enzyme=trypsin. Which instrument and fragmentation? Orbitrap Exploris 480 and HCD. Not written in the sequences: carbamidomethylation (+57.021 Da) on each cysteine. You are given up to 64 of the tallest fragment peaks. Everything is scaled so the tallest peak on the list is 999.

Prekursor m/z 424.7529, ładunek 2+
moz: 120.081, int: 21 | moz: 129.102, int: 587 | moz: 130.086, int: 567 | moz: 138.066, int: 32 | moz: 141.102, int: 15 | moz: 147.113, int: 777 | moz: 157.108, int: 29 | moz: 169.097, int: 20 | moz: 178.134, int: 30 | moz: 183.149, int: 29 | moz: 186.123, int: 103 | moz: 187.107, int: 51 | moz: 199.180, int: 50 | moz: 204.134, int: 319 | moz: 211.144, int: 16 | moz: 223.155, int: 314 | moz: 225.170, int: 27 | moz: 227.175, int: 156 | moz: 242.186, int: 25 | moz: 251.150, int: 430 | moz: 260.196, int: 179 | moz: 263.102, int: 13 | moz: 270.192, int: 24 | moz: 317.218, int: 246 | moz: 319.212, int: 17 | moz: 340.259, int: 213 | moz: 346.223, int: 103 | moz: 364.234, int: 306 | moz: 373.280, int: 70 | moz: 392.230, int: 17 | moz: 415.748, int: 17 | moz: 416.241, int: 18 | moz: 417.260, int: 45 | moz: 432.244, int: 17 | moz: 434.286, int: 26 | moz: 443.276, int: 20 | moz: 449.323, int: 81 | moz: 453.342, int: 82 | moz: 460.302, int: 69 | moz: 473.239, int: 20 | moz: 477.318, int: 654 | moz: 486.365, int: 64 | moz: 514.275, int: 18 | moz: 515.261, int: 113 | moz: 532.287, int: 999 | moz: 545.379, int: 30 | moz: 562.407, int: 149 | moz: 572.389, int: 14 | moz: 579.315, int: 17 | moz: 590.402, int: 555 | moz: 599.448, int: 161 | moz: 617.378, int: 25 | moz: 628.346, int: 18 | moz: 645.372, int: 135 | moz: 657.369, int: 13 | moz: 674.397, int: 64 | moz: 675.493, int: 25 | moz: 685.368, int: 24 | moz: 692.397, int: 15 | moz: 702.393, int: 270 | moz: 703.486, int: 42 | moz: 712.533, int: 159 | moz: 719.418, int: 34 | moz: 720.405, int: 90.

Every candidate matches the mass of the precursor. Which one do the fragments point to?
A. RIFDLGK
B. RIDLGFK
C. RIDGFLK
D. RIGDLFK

Answer: A
How many b and y ions does each candidate match? 11 for A, 5 for B, 6 for C and 5 for D.

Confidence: 99%
Marked peaks:
b4 532.287
y1 147.113
y1-18 129.102
y1-17 130.086
y2 204.134
b6 702.393
y3 317.218
b5 645.372
b4-17 515.261
y2-18 186.123
a6 674.397
y2-17 187.107
b3 417.260
a5 617.378
b2 270.192
b6-17 685.368
immonium F 120.081
b5-17 628.346
b4-18 514.275
parent-17^2 416.241
parent-18^2 415.748
y4 432.244
y5 579.315
y6 692.397
FD internal 263.102